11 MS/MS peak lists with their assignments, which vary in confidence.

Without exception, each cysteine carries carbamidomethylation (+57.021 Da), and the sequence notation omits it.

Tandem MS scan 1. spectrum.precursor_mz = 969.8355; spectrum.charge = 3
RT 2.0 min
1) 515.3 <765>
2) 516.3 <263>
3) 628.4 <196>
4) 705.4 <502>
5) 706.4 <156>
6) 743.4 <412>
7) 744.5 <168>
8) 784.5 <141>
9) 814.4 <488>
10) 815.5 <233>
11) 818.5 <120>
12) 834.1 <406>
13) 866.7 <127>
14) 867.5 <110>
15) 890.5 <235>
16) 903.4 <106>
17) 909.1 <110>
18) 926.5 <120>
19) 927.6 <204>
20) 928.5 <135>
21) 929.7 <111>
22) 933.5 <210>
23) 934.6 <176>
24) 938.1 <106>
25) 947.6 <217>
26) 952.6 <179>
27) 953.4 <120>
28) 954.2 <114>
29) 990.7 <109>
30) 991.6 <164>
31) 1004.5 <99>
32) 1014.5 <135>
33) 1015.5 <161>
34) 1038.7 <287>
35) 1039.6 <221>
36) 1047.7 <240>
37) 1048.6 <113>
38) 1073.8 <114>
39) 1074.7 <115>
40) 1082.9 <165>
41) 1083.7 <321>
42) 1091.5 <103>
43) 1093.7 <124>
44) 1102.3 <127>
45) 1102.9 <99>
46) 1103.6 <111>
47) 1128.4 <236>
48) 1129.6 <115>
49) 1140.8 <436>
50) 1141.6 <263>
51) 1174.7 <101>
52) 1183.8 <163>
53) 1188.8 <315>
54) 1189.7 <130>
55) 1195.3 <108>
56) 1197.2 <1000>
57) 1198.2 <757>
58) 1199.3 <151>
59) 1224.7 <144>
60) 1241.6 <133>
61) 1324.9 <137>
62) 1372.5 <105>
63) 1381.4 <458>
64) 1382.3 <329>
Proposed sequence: not identified

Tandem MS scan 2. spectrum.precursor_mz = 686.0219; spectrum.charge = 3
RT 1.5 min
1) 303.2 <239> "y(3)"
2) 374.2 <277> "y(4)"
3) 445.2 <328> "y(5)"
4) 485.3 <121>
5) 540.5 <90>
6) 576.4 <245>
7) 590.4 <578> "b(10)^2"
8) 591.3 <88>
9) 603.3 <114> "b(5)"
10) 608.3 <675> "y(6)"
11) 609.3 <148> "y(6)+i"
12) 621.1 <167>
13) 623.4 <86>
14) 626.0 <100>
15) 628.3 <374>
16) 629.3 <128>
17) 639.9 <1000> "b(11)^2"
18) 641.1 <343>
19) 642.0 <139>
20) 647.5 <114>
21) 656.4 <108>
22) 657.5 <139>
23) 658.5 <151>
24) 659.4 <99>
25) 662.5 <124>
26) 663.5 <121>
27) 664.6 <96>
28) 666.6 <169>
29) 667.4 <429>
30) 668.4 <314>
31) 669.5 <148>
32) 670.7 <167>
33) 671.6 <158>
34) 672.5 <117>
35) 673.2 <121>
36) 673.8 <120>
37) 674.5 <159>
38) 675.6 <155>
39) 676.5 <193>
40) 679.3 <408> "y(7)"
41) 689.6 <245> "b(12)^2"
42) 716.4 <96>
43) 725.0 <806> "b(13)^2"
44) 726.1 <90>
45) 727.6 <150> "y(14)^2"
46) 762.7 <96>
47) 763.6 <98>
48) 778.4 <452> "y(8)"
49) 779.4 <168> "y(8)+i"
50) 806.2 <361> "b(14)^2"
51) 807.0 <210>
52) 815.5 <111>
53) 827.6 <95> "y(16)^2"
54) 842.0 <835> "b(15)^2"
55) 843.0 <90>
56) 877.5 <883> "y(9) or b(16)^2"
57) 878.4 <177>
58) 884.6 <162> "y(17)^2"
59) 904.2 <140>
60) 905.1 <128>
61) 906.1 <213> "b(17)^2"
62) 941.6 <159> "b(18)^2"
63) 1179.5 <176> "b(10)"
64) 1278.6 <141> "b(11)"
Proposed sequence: (+26)-DFNEALVHQVVVAYAAGAR
How sure: tentative, 50%

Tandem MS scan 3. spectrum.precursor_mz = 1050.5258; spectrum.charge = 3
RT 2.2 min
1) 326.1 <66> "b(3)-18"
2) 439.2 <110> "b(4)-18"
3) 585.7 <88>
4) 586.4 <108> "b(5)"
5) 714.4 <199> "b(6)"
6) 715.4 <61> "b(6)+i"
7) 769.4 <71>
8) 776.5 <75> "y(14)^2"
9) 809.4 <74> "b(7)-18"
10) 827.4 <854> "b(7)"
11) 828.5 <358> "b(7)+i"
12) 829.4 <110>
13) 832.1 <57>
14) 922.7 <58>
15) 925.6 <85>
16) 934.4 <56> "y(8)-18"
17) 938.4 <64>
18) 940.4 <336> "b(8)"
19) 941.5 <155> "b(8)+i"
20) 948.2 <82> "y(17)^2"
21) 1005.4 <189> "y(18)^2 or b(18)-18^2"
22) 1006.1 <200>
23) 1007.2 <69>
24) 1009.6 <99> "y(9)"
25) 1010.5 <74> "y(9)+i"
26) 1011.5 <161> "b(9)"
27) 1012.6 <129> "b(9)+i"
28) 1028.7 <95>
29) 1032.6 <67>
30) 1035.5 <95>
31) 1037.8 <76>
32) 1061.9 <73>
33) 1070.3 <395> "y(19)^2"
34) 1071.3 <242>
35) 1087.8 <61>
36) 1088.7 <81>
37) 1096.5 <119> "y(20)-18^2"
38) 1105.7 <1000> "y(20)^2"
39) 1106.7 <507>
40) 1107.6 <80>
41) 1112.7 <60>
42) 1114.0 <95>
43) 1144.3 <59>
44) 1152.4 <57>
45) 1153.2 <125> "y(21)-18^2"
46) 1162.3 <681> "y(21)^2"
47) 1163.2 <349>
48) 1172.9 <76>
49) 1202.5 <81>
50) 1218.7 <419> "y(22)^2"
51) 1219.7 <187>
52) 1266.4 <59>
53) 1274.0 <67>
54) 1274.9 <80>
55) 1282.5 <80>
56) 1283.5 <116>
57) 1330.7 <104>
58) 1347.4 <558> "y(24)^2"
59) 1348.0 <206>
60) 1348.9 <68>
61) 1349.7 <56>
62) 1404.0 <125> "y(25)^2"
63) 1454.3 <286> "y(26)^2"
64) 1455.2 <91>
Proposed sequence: (+26)-SETIEQLIAEDETLDANELGEILHAIEK
How sure: doubtful, 35%

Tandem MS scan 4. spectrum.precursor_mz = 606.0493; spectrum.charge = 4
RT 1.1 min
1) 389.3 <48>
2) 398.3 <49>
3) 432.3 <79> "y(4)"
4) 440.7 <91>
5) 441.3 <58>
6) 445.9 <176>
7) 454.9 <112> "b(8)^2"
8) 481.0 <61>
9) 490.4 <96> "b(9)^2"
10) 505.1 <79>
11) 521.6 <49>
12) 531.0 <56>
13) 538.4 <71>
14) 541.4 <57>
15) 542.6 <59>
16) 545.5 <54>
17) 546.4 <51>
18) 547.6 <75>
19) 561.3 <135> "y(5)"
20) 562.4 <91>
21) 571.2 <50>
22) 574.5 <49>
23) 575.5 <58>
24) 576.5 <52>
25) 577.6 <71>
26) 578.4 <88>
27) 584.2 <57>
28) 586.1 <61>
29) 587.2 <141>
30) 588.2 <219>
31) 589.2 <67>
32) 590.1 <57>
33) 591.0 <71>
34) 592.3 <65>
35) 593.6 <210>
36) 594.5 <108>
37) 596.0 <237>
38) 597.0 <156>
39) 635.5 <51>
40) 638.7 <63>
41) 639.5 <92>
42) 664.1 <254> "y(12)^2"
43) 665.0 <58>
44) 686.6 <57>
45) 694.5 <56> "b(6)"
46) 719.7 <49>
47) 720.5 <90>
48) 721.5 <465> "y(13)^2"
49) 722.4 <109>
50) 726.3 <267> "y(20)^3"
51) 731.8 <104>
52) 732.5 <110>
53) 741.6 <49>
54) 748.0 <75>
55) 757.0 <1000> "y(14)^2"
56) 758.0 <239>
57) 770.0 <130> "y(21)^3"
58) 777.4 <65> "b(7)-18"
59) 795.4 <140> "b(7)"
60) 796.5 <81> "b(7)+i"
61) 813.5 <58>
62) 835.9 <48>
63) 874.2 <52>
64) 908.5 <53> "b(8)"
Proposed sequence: IMAHIQTIADGDLTHEIEAEGR via the M+1 peak
How sure: confident, 99%
Modifications: none
Formula: C102H166N30O36S
Matched intensity: 41%

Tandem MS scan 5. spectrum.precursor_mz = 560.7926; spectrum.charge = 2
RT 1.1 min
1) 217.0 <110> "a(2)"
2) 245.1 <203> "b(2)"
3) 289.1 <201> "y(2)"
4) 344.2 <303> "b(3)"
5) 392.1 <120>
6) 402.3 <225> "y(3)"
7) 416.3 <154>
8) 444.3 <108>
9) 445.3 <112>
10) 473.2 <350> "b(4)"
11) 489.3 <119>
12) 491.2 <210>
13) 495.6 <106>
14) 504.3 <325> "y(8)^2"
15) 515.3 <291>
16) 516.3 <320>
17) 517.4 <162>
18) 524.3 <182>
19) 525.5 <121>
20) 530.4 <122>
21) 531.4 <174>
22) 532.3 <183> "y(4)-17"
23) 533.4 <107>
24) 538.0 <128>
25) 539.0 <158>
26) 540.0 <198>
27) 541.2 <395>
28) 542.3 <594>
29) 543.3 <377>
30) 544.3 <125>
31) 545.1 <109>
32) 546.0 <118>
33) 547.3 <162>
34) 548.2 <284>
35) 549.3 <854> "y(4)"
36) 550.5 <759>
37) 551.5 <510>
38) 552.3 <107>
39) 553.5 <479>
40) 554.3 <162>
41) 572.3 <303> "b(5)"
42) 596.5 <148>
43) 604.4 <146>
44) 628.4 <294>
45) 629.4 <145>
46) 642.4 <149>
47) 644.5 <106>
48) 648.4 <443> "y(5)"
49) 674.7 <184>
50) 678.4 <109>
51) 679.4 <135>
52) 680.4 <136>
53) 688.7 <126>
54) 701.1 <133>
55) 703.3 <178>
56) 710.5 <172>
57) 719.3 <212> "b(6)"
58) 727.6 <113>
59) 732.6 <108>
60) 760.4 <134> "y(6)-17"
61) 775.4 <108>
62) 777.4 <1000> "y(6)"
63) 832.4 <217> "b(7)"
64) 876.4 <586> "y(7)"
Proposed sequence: (ac)-AMVEVFLNR
How sure: leaning, 80%

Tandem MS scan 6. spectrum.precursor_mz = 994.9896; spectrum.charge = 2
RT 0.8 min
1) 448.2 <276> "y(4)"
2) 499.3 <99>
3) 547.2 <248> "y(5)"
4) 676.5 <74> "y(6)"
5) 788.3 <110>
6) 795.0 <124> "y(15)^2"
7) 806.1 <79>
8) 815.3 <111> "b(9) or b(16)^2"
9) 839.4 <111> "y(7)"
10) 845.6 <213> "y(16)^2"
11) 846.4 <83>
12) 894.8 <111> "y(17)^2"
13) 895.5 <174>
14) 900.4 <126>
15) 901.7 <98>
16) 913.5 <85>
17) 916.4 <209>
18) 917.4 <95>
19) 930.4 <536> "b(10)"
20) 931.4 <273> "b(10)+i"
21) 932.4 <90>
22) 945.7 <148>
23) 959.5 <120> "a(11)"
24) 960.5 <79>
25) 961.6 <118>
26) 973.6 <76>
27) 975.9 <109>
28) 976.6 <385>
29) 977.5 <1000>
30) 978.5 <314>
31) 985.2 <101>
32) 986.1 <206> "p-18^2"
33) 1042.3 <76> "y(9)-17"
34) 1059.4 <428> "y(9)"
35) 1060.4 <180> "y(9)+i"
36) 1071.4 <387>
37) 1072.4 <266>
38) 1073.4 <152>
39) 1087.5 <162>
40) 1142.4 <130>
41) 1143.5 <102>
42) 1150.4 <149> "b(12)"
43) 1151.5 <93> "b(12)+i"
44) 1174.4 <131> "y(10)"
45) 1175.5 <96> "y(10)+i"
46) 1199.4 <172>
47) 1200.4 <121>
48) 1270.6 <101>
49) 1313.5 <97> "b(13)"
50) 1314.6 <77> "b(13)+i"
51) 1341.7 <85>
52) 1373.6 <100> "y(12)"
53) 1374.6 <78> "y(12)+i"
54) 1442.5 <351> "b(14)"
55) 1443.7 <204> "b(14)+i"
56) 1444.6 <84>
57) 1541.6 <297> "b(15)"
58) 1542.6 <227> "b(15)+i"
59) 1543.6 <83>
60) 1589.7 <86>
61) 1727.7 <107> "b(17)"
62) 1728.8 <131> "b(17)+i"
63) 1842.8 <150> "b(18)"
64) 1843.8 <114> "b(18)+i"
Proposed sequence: VTVTGGTGK(me)DGYYEVSVDK
How sure: leaning, 80%

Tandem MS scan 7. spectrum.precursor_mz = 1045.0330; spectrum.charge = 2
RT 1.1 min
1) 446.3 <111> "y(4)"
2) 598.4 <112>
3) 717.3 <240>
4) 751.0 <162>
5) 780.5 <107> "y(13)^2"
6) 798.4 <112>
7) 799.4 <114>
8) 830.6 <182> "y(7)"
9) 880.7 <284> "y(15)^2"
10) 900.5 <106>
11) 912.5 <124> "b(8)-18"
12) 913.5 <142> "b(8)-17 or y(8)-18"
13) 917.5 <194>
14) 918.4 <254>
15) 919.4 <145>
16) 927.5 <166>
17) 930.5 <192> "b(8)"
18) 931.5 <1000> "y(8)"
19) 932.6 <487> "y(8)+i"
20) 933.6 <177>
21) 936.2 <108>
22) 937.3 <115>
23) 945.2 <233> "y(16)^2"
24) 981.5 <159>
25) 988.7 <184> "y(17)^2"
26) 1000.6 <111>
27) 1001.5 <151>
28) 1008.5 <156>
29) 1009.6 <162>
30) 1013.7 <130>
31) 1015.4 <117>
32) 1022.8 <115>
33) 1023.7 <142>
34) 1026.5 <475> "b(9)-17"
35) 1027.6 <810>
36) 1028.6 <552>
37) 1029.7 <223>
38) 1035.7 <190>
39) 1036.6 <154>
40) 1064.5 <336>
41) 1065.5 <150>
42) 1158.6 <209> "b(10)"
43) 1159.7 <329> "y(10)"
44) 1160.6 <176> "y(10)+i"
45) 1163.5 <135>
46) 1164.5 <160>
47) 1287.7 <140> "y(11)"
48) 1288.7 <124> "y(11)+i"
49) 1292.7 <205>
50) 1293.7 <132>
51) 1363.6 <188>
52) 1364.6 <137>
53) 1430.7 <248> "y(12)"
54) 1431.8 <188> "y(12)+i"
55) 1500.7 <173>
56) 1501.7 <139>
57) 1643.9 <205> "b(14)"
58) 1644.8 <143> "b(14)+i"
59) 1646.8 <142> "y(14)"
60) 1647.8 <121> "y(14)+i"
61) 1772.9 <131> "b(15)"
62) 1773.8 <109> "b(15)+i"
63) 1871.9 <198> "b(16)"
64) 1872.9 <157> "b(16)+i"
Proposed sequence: ISELSEE(me)QIDTLRDEVAK
How sure: leaning, 80%
Other candidates: ISELSE(me)EQIDTLRDEVAK [doubtful, 10%]

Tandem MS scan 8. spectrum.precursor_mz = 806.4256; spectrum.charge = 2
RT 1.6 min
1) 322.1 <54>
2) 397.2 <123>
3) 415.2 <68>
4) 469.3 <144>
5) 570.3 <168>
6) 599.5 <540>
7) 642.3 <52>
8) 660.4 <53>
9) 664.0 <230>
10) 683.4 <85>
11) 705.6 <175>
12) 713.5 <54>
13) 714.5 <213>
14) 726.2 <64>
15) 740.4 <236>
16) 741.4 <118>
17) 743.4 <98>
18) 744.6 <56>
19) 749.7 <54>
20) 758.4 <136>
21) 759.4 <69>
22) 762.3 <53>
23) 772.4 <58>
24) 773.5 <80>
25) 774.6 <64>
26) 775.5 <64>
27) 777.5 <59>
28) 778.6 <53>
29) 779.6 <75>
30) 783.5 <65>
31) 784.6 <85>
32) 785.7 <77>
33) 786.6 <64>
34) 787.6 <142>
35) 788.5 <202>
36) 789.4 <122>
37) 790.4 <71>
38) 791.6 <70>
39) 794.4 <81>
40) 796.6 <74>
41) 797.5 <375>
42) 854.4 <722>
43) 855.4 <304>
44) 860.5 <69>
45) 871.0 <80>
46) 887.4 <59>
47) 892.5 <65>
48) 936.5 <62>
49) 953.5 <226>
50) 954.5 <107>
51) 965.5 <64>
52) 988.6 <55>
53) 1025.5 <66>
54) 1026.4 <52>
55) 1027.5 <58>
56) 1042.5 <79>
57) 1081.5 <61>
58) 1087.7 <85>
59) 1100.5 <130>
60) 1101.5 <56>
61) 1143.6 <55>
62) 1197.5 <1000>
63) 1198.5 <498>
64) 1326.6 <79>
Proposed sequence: no confident match

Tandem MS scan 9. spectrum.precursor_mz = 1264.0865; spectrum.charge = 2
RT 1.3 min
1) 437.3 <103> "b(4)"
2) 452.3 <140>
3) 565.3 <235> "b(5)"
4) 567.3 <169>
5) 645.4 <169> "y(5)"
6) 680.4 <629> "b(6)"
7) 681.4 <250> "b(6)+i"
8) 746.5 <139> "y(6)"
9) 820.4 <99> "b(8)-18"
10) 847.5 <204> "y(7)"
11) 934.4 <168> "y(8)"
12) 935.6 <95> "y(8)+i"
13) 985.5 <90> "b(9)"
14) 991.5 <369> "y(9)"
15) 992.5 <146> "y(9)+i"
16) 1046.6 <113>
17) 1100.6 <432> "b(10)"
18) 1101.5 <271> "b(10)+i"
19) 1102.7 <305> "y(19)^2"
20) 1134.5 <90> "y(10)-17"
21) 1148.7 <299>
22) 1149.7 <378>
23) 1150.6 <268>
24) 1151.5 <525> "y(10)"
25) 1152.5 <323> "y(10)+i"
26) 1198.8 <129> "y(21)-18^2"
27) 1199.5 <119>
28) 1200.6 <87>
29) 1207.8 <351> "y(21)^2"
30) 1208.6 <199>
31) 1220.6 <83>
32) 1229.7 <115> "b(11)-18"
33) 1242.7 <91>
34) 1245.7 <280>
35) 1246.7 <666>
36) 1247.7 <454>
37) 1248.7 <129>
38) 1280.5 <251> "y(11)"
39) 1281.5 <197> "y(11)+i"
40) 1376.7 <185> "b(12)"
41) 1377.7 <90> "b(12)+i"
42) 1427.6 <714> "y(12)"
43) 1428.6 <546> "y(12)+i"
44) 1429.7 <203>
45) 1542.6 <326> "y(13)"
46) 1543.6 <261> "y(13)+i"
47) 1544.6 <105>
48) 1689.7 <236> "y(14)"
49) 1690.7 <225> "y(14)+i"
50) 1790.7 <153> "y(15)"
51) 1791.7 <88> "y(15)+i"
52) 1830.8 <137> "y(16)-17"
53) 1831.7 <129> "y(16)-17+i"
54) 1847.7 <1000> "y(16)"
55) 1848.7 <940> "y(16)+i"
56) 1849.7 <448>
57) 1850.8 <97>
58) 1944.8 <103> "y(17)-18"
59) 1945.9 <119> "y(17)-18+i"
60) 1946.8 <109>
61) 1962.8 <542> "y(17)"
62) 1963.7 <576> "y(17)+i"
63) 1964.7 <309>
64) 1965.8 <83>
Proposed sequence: IPLLQN(deam)GTFDFECGSTTNNLER
How sure: fairly confident, 95%
Modifications: deamidation on N6
Formula: C108H167N29O39S
Matched intensity: 71%

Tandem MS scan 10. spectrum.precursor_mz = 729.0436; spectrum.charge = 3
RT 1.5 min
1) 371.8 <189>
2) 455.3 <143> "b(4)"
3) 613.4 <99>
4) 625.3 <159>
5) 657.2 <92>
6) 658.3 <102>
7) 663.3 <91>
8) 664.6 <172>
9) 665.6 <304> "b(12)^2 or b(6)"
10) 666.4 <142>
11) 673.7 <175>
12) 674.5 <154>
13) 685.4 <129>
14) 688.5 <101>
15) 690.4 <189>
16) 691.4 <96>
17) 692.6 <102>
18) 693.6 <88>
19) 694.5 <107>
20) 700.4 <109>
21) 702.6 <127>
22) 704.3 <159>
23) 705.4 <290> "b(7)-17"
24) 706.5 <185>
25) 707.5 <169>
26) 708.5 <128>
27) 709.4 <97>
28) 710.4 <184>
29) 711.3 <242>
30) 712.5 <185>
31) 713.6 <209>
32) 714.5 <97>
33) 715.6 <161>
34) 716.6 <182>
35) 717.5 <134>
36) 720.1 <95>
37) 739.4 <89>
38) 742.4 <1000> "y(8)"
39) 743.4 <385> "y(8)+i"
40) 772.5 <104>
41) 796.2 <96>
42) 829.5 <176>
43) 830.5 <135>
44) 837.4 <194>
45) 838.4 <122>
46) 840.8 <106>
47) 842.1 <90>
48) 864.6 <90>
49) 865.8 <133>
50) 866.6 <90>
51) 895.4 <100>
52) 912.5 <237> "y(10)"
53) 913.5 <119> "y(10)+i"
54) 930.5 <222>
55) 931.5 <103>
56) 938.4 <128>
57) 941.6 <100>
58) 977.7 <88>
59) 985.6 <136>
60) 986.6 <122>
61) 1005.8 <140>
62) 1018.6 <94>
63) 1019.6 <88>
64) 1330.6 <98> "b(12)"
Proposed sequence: NVLQPIGW(diox)DAFGLPAEGAAVK
How sure: doubtful, 35%

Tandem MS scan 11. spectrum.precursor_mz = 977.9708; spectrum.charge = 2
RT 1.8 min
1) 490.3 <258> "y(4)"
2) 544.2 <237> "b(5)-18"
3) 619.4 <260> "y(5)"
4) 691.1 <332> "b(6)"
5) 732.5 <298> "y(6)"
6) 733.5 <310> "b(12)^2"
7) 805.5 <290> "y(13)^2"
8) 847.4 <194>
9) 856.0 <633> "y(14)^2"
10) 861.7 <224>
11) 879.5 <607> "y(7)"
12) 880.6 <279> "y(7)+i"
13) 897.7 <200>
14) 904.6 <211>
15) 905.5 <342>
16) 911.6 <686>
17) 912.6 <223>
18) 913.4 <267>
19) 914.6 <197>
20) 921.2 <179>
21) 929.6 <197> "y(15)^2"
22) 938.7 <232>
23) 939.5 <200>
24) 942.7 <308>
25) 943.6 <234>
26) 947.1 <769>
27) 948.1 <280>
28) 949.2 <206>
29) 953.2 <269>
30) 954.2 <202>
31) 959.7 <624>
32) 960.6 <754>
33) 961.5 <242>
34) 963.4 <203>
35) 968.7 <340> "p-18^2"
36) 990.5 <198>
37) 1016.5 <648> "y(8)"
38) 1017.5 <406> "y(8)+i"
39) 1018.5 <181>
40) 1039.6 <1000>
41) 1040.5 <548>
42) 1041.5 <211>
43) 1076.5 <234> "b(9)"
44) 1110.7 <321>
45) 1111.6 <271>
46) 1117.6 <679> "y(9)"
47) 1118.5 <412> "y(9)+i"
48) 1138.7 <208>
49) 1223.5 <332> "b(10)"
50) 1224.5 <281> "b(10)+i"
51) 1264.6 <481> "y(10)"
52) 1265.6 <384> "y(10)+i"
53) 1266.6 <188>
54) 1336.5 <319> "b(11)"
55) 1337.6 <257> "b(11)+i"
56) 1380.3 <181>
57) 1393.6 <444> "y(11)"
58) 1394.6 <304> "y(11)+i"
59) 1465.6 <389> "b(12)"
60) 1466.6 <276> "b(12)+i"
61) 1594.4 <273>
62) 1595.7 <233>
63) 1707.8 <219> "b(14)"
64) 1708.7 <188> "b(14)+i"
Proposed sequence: (+26)-AFTSEEFTHFLEELTK
How sure: leaning, 80%

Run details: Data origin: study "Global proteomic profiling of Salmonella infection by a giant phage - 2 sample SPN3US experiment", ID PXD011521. Protease for the digest: trypsin. For these measurements the instrument was LTQ Orbitrap Velos. The fragment scans are low resolution (about ±0.5 m/z).